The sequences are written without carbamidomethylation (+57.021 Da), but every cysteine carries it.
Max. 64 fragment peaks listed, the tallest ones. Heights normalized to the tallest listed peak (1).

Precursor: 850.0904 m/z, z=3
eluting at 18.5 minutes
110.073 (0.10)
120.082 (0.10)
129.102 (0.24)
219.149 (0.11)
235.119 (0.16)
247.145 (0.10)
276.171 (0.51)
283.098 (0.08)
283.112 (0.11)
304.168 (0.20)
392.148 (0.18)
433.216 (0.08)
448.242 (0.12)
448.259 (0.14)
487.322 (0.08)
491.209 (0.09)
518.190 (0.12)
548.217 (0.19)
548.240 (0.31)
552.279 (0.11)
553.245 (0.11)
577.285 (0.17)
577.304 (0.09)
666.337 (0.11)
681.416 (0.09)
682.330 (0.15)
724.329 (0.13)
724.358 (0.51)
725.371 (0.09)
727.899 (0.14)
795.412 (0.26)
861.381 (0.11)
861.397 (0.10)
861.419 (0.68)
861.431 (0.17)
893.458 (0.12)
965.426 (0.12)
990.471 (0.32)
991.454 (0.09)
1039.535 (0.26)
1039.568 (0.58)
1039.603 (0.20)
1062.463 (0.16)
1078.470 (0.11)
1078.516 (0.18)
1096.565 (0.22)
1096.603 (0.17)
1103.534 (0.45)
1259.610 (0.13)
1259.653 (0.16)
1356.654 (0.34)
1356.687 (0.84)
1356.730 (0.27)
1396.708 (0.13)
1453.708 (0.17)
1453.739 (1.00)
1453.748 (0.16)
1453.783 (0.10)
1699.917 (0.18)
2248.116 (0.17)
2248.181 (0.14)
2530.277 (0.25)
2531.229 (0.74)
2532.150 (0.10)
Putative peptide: QGDPHGKFDLPPGVLEHFETATR, probability 0.99
Molecular formula: C114H170N32O35
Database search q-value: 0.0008
Neutral mass: 2547.249 Da
Order taken from the database: Q1-D3, P4-L10, G13-V14, T20-A21, T22-R23
Peak annotations: 276.17 is y2, 448.26 is y4, 577.29 is y5, 724.36 is y6, 861.42 is y7, 990.47 is y8, 1103.53 is y9, 552.28 is y9 2+, 1259.65 is y11, 1356.69 is y12, 1453.74 is y13, 2248.18 is y20, 518.19 is b5-NH3, 965.43 is b9-NH3, 1078.52 is b10-NH3, 235.12 is int. PH, 682.33 is int. PHGKFD, 110.07 is imm. H, 120.08 is imm. F

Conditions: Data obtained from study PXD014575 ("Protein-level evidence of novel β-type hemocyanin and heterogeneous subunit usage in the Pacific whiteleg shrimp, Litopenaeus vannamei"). organism=Penaeus vannamei. Hemolymph hemocyanin dodecamer and hexamer fractions were separated by size-exclusion HPLC, reduced with DTT, alkylated with iodoacetic acid, digested with trypsin and cleaned on Strata-X SPE. Nano C18 LC was run on a TripleTOF 5600 in positive data-dependent acquisition mode. Recorded for this sample: material: hemolymph. Proteins were digested with trypsin. Run on TripleTOF 5600.